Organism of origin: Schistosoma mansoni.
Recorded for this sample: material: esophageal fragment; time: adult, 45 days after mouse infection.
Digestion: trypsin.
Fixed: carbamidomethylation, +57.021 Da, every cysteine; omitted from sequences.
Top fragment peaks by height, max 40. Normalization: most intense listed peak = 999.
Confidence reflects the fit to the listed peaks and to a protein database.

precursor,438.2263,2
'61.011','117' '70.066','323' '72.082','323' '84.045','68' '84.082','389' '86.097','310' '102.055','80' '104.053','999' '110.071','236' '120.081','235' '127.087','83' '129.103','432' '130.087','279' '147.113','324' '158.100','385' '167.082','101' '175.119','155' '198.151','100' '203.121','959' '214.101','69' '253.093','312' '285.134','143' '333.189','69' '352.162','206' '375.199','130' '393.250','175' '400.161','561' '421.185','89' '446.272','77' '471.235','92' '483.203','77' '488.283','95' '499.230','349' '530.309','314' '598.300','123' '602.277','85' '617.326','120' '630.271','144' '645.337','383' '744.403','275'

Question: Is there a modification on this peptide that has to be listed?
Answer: No reportable modification.

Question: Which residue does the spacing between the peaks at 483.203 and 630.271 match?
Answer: Observed difference: 147.068. Matching residue: phenylalanine (F). Residue mass: 147.068.

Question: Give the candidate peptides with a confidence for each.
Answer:
  MVDHFVK | 0.99

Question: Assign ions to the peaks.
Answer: imm(V) 72.08, imm(K-NH3) 84.08, imm(M) 104.05, imm(H) 110.07, imm(F) 120.08, y1-H2O 129.10, y1-NH3 130.09, y1 147.11, a2 203.12, internal DH 253.09, internal HF 285.13, internal VDH 352.16, y3 393.25, internal DHF 400.16, b4 483.20, internal VDHF 499.23, y4 530.31, a5 602.28, b5 630.27, y5 645.34, y6 744.40

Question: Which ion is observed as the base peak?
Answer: m/z 104.053, ion imm(M), the immonium ion of methionine.

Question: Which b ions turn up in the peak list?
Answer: b4 and b5.

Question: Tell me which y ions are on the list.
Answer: y1, y3, y4, y5 and y6.